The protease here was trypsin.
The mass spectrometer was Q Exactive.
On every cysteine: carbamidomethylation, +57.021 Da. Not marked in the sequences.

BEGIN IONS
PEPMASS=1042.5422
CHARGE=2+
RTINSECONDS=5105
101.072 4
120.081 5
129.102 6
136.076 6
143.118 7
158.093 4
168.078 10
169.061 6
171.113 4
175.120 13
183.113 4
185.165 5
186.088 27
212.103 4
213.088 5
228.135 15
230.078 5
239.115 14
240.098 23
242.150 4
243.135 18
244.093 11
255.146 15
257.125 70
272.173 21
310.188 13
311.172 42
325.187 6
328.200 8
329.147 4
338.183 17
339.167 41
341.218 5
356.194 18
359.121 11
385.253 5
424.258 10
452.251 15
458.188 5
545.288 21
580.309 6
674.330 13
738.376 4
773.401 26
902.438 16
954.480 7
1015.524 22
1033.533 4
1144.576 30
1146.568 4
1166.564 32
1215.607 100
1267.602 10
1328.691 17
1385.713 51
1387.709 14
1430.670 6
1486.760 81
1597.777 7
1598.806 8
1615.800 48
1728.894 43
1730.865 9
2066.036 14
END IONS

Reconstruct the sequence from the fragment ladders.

Converting the precursor at m/z 1042.5422 (2+) to neutral mass gives 2083.070 Da.

In the y series, reading runs from the C-terminus and begins at water plus a proton (19.018):
y1 175.120: +156.102 = R
y2 272.173: +97.053 = P
y3 385.253: +113.080 = L/I
y4 545.288: +160.035 = C(+57.02)
y5 674.330: +129.042 = E
y6 773.401: +99.071 = V
y7 902.438: +129.037 = E
y8 1015.524: +113.086 = L/I
y9 1144.576: +129.052 = E
y10 1215.607: +71.031 = A
y11 1328.691: +113.084 = L/I
y12 1385.713: +57.022 = G
y13 1486.760: +101.047 = T
y14 1615.800: +129.040 = E
y15 1728.894: +113.094 = L/I
Beyond the last y ion, up to the whole peptide (MH+): 355.18 = residues left unassigned

b ions read from the N-terminal end; the starting point is a proton (1.007):
b2 186.088: +185.081 = a gap (could be A + N, or G + Q, in either order)
b3 257.125: +71.037 = A
b4 356.194: +99.069 = V

Together the steps give [gap 185.081]AVLETGLAELEVECLPR, with each open stretch written as its mass. Leu and Ile weigh the same, so both are written L.

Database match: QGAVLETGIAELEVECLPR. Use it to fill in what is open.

185.081 Da is QG, whose residues add up to 185.080.
The whole peptide comes to 2083.062 Da, against 2083.070 measured.

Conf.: 99%
Fragment assignments: y1 at 175.120, y2 at 272.173, y3 at 385.253, y4 at 545.288, y5 at 674.330, y6 at 773.401, y7 at 902.438, y8 at 1015.524, y9 at 1144.576, y10 at 1215.607, y11 at 1328.691, y12 at 1385.713, y13 at 1486.760, y14 at 1615.800, y15 at 1728.894, b2 at 186.088, b3 at 257.125, b4 at 356.194, y2-NH3 at 255.146, y14-H2O at 1597.777, b2-H2O at 168.078, b2-NH3 at 169.061, b3-H2O at 239.115, b3-NH3 at 240.098, b4-H2O at 338.183, b4-NH3 at 339.167, b5-NH3 at 452.251, b6-H2O at 580.309, b8-H2O at 738.376, a1 at 101.072, a2 at 158.093, a4 at 328.200, prec-H2O++ at 1033.533, int AV-CO at 143.118, int AV at 171.113, int GAV at 228.135, int GIA at 242.150, int LE at 243.135, int GAVL at 341.218